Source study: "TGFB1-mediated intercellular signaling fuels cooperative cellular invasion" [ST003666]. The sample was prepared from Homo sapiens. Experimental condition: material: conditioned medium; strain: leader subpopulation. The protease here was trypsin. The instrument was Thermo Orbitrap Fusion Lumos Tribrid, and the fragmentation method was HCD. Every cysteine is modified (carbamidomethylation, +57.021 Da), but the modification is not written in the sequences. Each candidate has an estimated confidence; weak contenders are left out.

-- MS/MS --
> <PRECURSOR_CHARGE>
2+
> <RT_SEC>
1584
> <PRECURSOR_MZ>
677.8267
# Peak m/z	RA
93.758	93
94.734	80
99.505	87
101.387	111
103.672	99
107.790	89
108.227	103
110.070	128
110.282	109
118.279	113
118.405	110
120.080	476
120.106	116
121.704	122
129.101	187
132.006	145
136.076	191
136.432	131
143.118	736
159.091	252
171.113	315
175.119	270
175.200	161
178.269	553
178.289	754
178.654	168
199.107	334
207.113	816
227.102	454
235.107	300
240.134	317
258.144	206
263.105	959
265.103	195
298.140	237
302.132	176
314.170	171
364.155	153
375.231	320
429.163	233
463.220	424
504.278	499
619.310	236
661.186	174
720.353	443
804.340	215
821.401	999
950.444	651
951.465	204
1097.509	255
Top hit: GLSFETTDESLR (near certain)
Formula: C57H91N15O23 | Matched intensity: 39% | Neutral mass: 1353.639 Da | Stretches of unproven order: G1-L2, S10-L11
Identified fragments: 821.401 (y7+) | 143.118 (a2+) | 950.444 (y8+) | 504.278 (y4+) | 120.080 (imm F) | 720.353 (y6+) | 375.231 (y3+) | 240.134 (b3-H2O+) | 171.113 (b2+) | 175.119 (y1+) | 1097.509 (y9+) | 619.310 (y5+) | 258.144 (b3+)